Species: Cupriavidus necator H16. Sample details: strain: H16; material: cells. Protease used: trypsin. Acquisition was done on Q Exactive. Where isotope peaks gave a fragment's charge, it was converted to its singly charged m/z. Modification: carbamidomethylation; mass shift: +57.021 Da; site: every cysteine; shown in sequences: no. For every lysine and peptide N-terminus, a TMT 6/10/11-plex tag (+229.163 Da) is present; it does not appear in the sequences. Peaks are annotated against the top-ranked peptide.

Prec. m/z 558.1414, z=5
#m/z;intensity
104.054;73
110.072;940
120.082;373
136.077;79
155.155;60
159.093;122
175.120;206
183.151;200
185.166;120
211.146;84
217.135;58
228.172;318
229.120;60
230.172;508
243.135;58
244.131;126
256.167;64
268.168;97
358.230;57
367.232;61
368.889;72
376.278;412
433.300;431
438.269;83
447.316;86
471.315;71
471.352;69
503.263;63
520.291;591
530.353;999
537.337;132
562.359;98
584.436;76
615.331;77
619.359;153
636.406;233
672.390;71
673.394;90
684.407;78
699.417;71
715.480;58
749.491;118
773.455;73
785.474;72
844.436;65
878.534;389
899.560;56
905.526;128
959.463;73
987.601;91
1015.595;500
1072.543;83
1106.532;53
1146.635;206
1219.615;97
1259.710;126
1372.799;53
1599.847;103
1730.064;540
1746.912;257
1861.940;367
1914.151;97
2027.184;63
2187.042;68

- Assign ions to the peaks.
  104.054 imm M, 110.072 imm H, 183.151 LP-CO internal, 211.146 LP internal, 230.172 whole tag, 243.135 LE internal, 268.168 LPG internal, 367.232 b1, 376.278 y1, 433.300 y2, 438.269 b2, 471.352 LK internal, 530.353 y3, 537.337 b3, 584.436 LLK internal, 636.406 b4, 673.394 KPSM internal, 715.480 MLLK internal, 749.491 b5, 785.474 b17+++, 878.534 b6, 987.601 a7, 1015.595 b7, 1146.635 b8, 1259.710 b9, 1372.799 b10, 1730.064 b11, 1914.151 b13, 2027.184 b14-H2O

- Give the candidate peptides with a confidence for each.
  HAVVLEHMLLKPSMVLPGK (99%)

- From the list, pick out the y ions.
  y1, y2 and y3.

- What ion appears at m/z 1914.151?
  Peak at m/z 1914.151, assigned b13: the first 13 residues (HAVVLEHMLLKPS), charge 1+.

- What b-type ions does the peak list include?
  b1, b2, b3, b4, b5, b6, b7, b8, b9, b10, b11, b13 and b17.

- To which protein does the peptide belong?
  Probable fructose-bisphosphate aldolase class 1 (fbaB, Q0K4J5), residues 210 to 228.